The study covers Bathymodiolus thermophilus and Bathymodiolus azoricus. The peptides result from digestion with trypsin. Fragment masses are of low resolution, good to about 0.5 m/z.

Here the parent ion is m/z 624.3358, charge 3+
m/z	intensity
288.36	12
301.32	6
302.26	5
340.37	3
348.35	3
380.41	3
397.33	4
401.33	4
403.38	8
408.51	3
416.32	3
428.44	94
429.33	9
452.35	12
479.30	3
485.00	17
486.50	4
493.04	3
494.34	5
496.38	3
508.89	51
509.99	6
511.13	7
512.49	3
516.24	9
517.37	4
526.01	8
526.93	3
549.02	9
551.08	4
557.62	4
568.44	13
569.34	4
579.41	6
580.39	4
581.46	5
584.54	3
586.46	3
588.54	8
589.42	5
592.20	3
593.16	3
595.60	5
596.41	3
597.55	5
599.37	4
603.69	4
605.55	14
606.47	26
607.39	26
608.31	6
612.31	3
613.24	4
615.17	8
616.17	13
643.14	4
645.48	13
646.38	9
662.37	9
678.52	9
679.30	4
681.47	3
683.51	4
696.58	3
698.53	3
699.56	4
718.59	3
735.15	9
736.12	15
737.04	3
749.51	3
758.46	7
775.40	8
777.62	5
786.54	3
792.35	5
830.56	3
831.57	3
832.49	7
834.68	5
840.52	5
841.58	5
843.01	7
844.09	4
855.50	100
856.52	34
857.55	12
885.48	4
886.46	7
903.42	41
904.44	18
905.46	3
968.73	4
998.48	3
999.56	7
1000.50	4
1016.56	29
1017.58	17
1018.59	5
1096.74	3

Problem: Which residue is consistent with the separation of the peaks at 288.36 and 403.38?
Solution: The separation is 115.02, consistent with aspartate (D) at residue mass 115.03.

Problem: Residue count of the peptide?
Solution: It has 17 residues.

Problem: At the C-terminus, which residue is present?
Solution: Arginine, i.e. R.

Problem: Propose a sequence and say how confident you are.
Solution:
- DADVNFLGALPLEIDIR, very strong, 99%

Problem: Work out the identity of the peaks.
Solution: 288.36 -> y2, 401.33 -> b4, 403.38 -> y3, 428.44 -> y7(2+), 452.35 -> b9(2+), 485.00 -> y8(2+), 508.89 -> b10(2+), 516.24 -> y4, 517.37 -> y4+i, 549.02 -> y10(2+), 605.55 -> y11(2+), 645.48 -> y5, 662.37 -> b6, 678.52 -> b13(2+), 735.15 -> b14(2+), 736.12 -> y13(2+), 775.40 -> b7, 832.49 -> b8, 855.50 -> y7, 856.52 -> y7+i, 903.42 -> b9, 904.44 -> b9+i, 968.73 -> y8, 1016.56 -> b10, 1017.58 -> b10+i, 1096.74 -> y10